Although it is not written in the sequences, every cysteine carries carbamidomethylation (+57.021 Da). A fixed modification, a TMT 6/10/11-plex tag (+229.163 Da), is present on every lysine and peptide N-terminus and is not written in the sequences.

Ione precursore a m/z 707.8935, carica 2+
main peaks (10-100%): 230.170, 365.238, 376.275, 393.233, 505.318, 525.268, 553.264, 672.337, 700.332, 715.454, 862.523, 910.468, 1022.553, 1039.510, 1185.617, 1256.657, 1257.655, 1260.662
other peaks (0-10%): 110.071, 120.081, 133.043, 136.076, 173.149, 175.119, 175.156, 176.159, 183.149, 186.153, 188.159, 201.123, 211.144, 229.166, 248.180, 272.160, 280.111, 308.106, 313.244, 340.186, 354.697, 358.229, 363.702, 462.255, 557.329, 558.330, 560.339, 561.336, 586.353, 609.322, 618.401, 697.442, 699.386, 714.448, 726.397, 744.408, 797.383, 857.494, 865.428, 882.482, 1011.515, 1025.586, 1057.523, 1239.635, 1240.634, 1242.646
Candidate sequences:
1. YCFPIEK, probability 99%
Modified residues: only the fixed ones | Elemental formula: C61[13C]8H105N11[15N]2O16S | Matched intensity: 72% | Backbone bonds with an ion: 6 of 6 | Species: Mus musculus | Observed mass: 1413.772 Da | Residues whose order the peaks leave open: none
Peak annotations: y1 (376.275); y2 (505.318); y3 (618.401); y4 (715.454); y4^2 (358.229); y5 (862.523); y6 (1022.553); b1 (393.233); b2 (553.264); b3 (700.332); b4 (797.383); b5 (910.468); b6 (1039.510); y4-18 (697.442); a1 (365.238); a2 (525.268); a3 (672.337); a6 (1011.515); prec-17^2 (699.386); internal PI-28 (183.149); internal PI (211.144); internal CF-28 (280.111); internal CF (308.106); internal PIE (340.186); F immonium (120.081); C(cam) immonium (133.043); Y immonium (136.076); intact tag (230.170)

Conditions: Species: Mus musculus. The sample: strain: C57BL/6N; sex: male and female mixed in TMT set. The protein sample was treated with trypsin for digestion. The instrument in this experiment was Orbitrap Exploris 240; ions were fragmented by HCD.